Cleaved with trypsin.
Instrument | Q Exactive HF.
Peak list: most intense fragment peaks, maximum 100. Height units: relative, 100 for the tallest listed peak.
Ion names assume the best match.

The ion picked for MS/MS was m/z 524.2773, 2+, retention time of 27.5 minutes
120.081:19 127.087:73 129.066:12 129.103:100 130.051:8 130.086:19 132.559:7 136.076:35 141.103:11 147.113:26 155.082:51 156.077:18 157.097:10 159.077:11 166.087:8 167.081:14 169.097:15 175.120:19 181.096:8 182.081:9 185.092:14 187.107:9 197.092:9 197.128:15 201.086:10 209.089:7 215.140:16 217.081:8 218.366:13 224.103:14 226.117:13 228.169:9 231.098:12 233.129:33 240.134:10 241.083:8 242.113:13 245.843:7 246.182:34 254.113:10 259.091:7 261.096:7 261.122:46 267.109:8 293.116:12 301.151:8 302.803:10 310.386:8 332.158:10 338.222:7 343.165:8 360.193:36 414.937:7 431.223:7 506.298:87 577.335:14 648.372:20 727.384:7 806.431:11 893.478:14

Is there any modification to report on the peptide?
Nope.

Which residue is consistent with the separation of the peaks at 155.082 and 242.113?
They sit 87.031 apart, and that matches serine (S) (residue mass 87.032).

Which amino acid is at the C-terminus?
Lysine, written K.

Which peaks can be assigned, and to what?
127.087 is a2, 129.103 is y1-18, 130.086 is y1-17, 136.076 is imm(Y), 147.113 is y1, 155.082 is b2, 224.103 is b3-18, 228.169 is y2-18, 240.134 is internal-AAP, 242.113 is b3, 246.182 is y2, 301.151 is internal-SAAA, 360.193 is internal-PYV, 506.298 is y4, 577.335 is y5, 648.372 is y6, 893.478 is y9

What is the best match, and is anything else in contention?
GPSSAAAPYVK
How sure: 99%

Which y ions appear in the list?
y1, y2, y4, y5, y6 and y9.